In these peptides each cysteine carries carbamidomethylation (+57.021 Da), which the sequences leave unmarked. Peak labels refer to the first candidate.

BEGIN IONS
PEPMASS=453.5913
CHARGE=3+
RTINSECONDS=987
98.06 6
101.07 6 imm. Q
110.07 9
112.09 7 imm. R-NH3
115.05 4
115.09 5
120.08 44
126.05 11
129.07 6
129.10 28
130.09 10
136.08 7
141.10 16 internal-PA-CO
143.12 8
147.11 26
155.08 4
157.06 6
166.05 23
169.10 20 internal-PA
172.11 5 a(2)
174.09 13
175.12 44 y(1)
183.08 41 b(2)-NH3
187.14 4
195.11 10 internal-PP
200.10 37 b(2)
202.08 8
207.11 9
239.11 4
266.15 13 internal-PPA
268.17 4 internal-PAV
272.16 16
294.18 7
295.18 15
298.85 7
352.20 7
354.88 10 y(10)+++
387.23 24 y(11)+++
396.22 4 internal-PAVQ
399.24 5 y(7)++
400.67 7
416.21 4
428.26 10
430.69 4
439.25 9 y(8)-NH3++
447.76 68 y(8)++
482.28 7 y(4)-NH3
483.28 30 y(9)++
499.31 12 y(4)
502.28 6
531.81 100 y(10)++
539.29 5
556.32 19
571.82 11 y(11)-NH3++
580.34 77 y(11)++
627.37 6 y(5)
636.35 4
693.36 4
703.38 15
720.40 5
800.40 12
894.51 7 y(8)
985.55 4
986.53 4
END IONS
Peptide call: AQPPAPAVQPARR, probability 99%
Modifications: none; Formula: C59H99N21O16; Monoisotopic mass: 1357.7579 Da; Mass error: -4.3 ppm; Backbone bonds with an ion: 8 of 12; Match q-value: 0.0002; Protein match: Putative Helicase (N-terminal) (NITMOv2_2416, A0A0K2GCZ4); Taxon: Nitrospira moscoviensis; Order not shown by the fragments: A1-Q2, A7-V8, P10-R12

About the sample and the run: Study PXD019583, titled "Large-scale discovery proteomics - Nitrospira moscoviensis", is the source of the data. Material from Nitrospira moscoviensis was analysed. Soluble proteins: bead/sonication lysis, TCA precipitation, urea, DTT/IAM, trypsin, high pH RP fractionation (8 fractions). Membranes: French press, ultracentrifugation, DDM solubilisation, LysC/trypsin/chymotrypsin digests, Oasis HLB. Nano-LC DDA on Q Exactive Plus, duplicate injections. The sample: run type: fraction series; strain: M-1; genome: NZ_CP011801.1; material: cells; medium: NOB mineral salts medium with nitrite; setting: membrane bioreactor, steady state; extract: soluble protein fraction, high pH reversed-phase fractionated; fraction: high pH fraction 3. The digestion used trypsin.